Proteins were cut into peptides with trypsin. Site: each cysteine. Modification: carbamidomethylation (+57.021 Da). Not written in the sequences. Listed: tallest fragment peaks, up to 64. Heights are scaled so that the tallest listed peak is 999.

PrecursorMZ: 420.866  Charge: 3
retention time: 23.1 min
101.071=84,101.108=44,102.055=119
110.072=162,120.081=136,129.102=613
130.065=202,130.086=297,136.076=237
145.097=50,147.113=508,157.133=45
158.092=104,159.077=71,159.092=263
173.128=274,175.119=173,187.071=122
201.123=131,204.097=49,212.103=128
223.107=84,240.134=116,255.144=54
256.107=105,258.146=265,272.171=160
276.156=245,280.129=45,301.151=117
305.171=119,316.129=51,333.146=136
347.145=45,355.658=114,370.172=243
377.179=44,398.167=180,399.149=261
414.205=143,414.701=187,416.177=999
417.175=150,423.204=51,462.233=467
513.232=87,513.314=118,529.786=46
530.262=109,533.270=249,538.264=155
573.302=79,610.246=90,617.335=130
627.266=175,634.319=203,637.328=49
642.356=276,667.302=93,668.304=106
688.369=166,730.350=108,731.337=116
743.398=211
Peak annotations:
147.113 y_1
276.156 y_2
462.233 y_3
533.270 y_4
634.319 y_5
301.151 b_3
416.177 b_4
513.232 b_5
627.266 b_6
129.102 y_1-H2O
130.086 y_1-NH3
258.146 y_2-H2O
223.107 y_3-NH3^2
730.350 y_6-H2O
731.337 y_6-NH3
414.205 y_7-H2O^2
414.701 y_7-NH3^2
398.167 b_4-H2O
399.149 b_4-NH3
610.246 b_6-NH3
355.658 b_7-H2O^2
101.108 a_1
212.103 internal PN
316.129 internal WE
102.055 immonium E
159.092 immonium W
Top hit: KGDDPNTAWEK
Estimated confidence: 0.99
Mods: none; Elemental formula: C54H81N15O20; Calculated mass: 1259.5782 Da; Intensity explained: 57%; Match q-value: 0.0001; Observed mass: 1259.576 Da